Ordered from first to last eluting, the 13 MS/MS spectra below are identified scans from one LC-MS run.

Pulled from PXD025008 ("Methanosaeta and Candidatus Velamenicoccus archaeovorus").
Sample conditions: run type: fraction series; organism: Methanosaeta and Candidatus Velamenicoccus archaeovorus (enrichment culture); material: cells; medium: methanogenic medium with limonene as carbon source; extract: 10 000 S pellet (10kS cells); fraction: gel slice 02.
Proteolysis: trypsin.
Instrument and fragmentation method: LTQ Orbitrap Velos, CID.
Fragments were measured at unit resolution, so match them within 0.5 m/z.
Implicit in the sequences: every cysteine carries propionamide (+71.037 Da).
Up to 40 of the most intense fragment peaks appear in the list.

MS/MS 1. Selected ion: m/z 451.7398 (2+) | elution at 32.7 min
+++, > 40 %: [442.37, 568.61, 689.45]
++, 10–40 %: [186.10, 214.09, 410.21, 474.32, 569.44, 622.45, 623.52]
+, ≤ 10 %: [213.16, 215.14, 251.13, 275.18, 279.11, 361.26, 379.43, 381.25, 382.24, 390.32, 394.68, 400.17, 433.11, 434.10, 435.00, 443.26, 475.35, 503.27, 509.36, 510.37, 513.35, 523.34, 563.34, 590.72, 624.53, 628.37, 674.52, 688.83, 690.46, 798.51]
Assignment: NVWLDQK
Assignment confidence: very high, 99%
Other contenders: n/a
Share of listed intensity explained: 51%; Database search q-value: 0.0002; Measured neutral mass: 901.465 Da; Residues the ladder does not order: Q6-K7
Fragment ions: y_2 275.18, y_3 390.32, y_4 503.27, y_5 689.45, y_6++ 394.68, b_2 214.09, b_3 400.17, b_4 513.35, b_5 628.37, b_3-H2O 382.24, a_2 186.10, precursor-H2O++ 442.37, y_5 M+1 690.46

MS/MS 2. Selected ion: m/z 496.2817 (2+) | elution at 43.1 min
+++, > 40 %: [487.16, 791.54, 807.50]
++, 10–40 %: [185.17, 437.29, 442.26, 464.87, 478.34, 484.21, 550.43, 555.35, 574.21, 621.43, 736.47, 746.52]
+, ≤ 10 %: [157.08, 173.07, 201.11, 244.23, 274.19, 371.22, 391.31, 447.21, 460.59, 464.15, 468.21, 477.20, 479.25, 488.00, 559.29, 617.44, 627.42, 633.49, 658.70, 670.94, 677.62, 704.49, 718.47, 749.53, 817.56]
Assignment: AIADALYVR
Assignment confidence: very high, 99%
Other contenders: n/a
Share of listed intensity explained: 51%; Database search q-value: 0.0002; Measured neutral mass: 990.549 Da; Residues the ladder does not order: A1-I2
Fragment ions: y_2 274.19, y_3 437.29, y_4 550.43, y_5 621.43, y_6 736.47, y_7 807.50, b_2 185.17, b_4 371.22, b_5 442.26, b_6 555.35, b_8 817.56, a_2 or y_1-H2O 157.08, precursor-H2O++ 487.16

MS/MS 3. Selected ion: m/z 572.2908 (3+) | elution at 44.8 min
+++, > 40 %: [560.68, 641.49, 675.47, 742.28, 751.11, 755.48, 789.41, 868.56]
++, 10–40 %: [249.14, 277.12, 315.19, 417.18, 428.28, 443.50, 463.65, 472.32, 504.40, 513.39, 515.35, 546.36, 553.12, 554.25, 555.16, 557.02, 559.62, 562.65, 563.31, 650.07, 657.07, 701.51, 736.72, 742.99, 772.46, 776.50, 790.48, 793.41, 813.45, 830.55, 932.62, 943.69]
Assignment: TIAVQADNLNEELER
Assignment confidence: very high, 99%
Other contenders: n/a
Share of listed intensity explained: 26%; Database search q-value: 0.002; Measured neutral mass: 1713.851 Da; Residues the ladder does not order: T1-I2, A3-Q5, A6-N8, L13-R15
Fragment ions: y_3 417.18, y_4 546.36, y_5 675.47, y_6 789.41, y_13++ 751.11, b_5 513.39, b_8 813.45, b_9++ 463.65, b_12++ 650.07, y_6 M+1 790.48

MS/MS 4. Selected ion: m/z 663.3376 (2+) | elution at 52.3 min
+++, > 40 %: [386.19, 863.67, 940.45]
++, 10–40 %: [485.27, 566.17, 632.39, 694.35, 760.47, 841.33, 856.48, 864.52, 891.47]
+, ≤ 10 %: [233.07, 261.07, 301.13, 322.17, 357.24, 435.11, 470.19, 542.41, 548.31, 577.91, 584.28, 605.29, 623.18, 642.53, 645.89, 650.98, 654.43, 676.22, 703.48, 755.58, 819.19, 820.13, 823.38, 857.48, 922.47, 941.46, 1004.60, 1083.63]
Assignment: SAYIMGAFVPNR
Assignment confidence: very high, 99%
Other contenders: n/a
Share of listed intensity explained: 58%; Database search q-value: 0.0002; Measured neutral mass: 1324.661 Da; Residues the ladder does not order: S1-A2, P10-R12
Fragment ions: y_3 386.19, y_4 485.27, y_5 632.39, y_6 703.48, y_7 760.47, y_8 891.47, y_9 1004.60, y_10++ 584.28, b_3 322.17, b_4 435.11, b_5 566.17, b_6 623.18, b_7 694.35, b_8 841.33, b_9 940.45, b_5-H2O 548.31, b_6-H2O 605.29, b_8-H2O 823.38, b_9-H2O 922.47, precursor-H2O++ 654.43, b_9 M+1 941.46

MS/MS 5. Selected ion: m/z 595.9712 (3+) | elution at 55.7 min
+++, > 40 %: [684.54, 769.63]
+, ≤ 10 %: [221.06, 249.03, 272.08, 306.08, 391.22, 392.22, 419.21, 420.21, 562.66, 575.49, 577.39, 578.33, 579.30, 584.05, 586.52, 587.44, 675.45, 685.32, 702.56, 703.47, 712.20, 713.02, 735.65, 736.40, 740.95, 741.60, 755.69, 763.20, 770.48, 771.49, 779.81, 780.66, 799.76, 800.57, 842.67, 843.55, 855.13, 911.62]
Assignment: TFGIPVLSDVHSADEAK
Assignment confidence: high, 90%
Other contenders: n/a
Share of listed intensity explained: 79%; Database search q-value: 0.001; Measured neutral mass: 1784.892 Da; Residues the ladder does not order: T1-F2, P5-V6, L7-H11, S12-K17
Fragment ions: y_11++ 586.52, y_13++ 684.54, y_15++ 769.63, b_2 249.03, b_3 306.08, b_4 419.21, b_11++ 584.05, y_11-H2O++ 577.39, a_2 221.06, a_4 or y_11+++ 391.22, b_4 M+1 420.21

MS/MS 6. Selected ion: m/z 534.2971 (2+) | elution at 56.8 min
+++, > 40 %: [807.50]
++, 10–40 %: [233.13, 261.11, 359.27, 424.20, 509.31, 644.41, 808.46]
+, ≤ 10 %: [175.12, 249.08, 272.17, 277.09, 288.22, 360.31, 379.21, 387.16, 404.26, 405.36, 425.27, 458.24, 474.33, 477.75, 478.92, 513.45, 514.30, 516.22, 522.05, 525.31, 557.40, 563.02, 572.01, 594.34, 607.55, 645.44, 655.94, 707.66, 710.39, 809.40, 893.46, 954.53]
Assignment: IFYIGDALR
Assignment confidence: very high, 99%
Other contenders: n/a
Share of listed intensity explained: 83%; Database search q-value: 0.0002; Measured neutral mass: 1066.580 Da; Residues the ladder does not order: I4-G5
Fragment ions: y_1 175.12, y_2 288.22, y_3 359.27, y_4 474.33, y_6 644.41, y_7 807.50, y_7++ 404.26, y_8 954.53, y_8++ 477.75, b_2 261.11, b_3 424.20, b_5 594.34, b_8 893.46, y_5-H2O 513.45, y_5-NH3 514.30, a_2 233.13, a_4 509.31, precursor-H2O++ 525.31, y_3 M+1 360.31, b_3 M+1 425.27, y_6 M+1 645.44, y_7 M+1 808.46

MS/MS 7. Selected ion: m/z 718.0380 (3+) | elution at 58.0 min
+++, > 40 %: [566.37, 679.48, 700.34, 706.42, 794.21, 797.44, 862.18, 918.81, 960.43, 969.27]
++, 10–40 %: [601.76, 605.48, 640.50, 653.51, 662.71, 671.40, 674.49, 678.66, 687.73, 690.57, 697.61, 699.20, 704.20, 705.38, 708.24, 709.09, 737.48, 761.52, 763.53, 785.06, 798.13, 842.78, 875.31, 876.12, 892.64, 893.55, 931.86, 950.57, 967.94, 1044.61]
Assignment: SLDPNHPVAIASGDVLYLDR
Assignment confidence: very high, 99%
Other contenders: n/a
Share of listed intensity explained: 23%; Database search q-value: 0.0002; Measured neutral mass: 2151.092 Da; Residues the ladder does not order: S1-I10, A11-S12, D14-V15, Y17-R20
Fragment ions: y_4 566.37, y_5 679.48, y_7 893.55, y_8 950.57, b_10 1044.61, b_15++ 737.48, b_16++ 794.21, b_16-H2O++ 785.06, b_7 or y_6-NH3 761.52

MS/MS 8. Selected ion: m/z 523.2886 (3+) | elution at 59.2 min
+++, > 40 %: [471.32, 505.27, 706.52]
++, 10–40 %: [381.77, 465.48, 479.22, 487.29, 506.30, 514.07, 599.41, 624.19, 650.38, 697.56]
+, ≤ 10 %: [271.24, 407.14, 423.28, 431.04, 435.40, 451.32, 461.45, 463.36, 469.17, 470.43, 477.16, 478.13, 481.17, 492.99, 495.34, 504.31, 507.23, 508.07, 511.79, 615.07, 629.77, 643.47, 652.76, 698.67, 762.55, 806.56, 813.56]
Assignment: GVPIYLYYGNPIAK
Assignment confidence: high, 90%
Other contenders: n/a
Share of listed intensity explained: 33%; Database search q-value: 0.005; Measured neutral mass: 1566.844 Da; Residues the ladder does not order: G1-V2, P3-L6, N10-K14
Fragment ions: y_6 599.41, y_7 762.55, y_7++ 381.77, y_8++ 463.36, y_12++ 706.52, b_6 643.47, b_7 806.56, b_9++ 514.07

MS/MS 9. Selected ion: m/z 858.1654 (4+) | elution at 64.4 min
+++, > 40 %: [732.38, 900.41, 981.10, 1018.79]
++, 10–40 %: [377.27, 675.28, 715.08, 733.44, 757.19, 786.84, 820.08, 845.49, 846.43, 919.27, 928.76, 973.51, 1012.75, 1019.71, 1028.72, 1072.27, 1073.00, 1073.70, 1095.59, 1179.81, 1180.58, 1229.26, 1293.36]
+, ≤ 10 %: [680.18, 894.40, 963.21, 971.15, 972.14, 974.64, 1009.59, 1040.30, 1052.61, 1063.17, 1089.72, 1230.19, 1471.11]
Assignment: DGIHGATFSSGELTHESESLSSGAVQIGNAITEK
Assignment confidence: high, 90%
Other contenders: n/a
Share of listed intensity explained: 78%; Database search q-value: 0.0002; Measured neutral mass: 3428.632 Da; Residues the ladder does not order: D1-E18, S22-A24, V25-Q26, N29-A30
Fragment ions: y_3 377.27, y_6 675.28, y_7 732.38, y_8 845.49, b_18++ 928.76, b_19++ 972.14, b_20++ 1028.72, b_21++ 1072.27, b_24++ 1179.81, b_24+++ 786.84, b_26++ 1293.36, b_27+++ 900.41, b_30++ 1471.11, b_30+++ 981.10, b_31+++ 1018.79, b_32+++ 1052.61, b_33+++ 1095.59, b_19-H2O++ 963.21, b_21-H2O++ 1063.17, y_24+++ or b_25+++ 820.08, b_28+++ or b_18-H2O++ 919.27, y_9 or b_10 973.51, y_24++ or b_25++ 1229.26, y_7 M+1 733.44, y_8 M+1 846.43

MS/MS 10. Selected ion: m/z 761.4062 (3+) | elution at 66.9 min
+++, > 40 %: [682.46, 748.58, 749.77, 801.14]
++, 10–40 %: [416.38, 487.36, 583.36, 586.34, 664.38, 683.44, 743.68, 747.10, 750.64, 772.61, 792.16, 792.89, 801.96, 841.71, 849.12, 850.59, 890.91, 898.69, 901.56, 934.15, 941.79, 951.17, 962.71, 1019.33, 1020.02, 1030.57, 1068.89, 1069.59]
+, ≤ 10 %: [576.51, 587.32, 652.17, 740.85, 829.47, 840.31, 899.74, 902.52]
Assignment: APTITVVSPNNGTEEWVAGLVK
Assignment confidence: high, 90%
Other contenders: n/a
Share of listed intensity explained: 63%; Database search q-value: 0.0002; Measured neutral mass: 2281.197 Da; Residues the ladder does not order: A1-V6, S8-N10, N11-G12
Fragment ions: y_4 416.38, y_5 487.36, y_6 586.34, y_7 772.61, y_8 901.56, y_9 1030.57, y_12++ 652.17, y_15++ 801.14, y_16++ 850.59, b_6 583.36, b_7 682.46, b_12++ 576.51, b_16++ 849.12, b_17++ 898.69, b_18++ 934.15, b_19++ 962.71, b_20++ 1019.33, b_21++ 1068.89, b_7-H2O 664.38, b_15-H2O++ 747.10, y_6 M+1 587.32, b_7 M+1 683.44, y_8 M+1 902.52

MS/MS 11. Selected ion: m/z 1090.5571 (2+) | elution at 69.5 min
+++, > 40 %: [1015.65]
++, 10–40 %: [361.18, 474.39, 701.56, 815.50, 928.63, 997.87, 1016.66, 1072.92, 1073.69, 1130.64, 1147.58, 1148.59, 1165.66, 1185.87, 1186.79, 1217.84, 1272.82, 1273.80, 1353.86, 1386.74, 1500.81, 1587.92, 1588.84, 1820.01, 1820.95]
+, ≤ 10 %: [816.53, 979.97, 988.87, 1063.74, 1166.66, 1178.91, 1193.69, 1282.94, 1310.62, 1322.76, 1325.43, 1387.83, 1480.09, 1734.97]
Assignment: SVSATFSNNSGISLNNLIWR
Assignment confidence: very high, 99%
Other contenders: n/a
Share of listed intensity explained: 72%; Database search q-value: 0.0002; Measured neutral mass: 2179.100 Da; Residues the ladder does not order: S1-V2, S3-T5, G11-I12, N16-L17, W19-R20
Fragment ions: y_2 361.18, y_3 474.39, y_5 701.56, y_6 815.50, y_7 928.63, y_8 1015.65, y_10 1185.87, y_11 1272.82, y_12 1386.74, y_13 1500.81, y_14 1587.92, y_15 1734.97, y_18++ 997.87, b_12 1165.66, b_18 1820.01, b_12-H2O 1147.58, b_12-NH3 1148.59, y_6 M+1 816.53, y_8 M+1 1016.66, b_12 M+1 1166.66, y_10 M+1 1186.79, y_11 M+1 1273.80, y_12 M+1 1387.83, y_14 M+1 1588.84, b_18 M+1 1820.95

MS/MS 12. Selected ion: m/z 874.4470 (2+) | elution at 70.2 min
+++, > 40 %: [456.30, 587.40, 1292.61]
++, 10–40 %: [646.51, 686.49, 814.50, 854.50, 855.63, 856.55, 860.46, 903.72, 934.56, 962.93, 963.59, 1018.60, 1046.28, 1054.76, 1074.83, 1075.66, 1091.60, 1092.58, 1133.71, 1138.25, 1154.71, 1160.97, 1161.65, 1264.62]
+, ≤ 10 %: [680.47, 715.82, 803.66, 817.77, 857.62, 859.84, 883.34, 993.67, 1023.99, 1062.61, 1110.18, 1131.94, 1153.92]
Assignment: ALEAVMDGFQVMPIAR
Assignment confidence: high, 90%
Other contenders: n/a
Share of listed intensity explained: 53%; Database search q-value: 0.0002; Measured neutral mass: 1746.879 Da; Residues the ladder does not order: A1-V5, G8-F9, P13-R16
Fragment ions: y_4 456.30, y_5 587.40, y_6 686.49, y_7 814.50, y_9 1018.60, y_10 1133.71, y_11 1264.62, b_9 934.56, b_10 1062.61, b_11 1161.65, b_12 1292.61

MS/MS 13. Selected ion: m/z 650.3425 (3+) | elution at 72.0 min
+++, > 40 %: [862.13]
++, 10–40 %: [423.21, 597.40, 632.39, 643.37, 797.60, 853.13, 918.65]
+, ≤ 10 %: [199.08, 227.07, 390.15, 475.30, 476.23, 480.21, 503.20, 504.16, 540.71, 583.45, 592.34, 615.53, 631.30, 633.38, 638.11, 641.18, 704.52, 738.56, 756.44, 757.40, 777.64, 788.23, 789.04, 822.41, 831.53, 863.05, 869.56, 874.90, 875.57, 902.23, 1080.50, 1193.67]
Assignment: ILEWNHASELLYGYLK
Assignment confidence: very high, 99%
Other contenders: n/a
Share of listed intensity explained: 67%; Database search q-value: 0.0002; Measured neutral mass: 1948.006 Da; Residues the ladder does not order: N5-E9, Y14-L15
Fragment ions: y_3 423.21, y_4 480.21, y_5 643.37, y_6 756.44, y_7 869.56, y_12++ 704.52, y_13++ 797.60, y_14++ 862.13, y_15++ 918.65, b_2 227.07, b_9 1080.50, b_9++ 540.71, b_10 1193.67, b_10++ 597.40, b_15++ 902.23, y_14-H2O++ 853.13, a_2 199.08, y_6 M+1 757.40